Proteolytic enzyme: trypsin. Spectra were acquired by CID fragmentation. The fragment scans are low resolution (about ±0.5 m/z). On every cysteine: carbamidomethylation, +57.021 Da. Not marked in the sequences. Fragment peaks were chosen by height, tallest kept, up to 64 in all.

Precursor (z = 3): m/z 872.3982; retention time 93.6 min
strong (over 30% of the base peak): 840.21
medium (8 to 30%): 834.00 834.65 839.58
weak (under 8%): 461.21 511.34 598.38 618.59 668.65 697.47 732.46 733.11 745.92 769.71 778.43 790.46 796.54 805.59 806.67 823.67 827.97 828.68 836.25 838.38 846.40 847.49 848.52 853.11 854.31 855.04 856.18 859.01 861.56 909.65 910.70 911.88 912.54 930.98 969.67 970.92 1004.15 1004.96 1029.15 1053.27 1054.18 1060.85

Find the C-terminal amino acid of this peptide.
R, that is, arginine.

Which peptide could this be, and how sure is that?
- (-17.03)-QGDNIS(+79.97)DDEDEVRVALVVHSGAAR	very high, 99%

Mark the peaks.
  598.38 y6
  697.47 y7
  769.71 b14-H3PO4++
  840.21 prec-H3PO4+++
  861.56 b16-H3PO4++
  969.67 y18++
  1004.15 y19-H3PO4++
  1053.27 y19++

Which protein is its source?
Syntaxin-4 (Stx4, P70452), residues 10 to 33; number of other genes with the same peptide: 1.

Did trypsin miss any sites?
1, C-terminal to R13.

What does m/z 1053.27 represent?
m/z 1053.27 is assigned as y19++, that is, the last 19 residues (SDDEDEVRVALVVHSGAAR), charge 2+.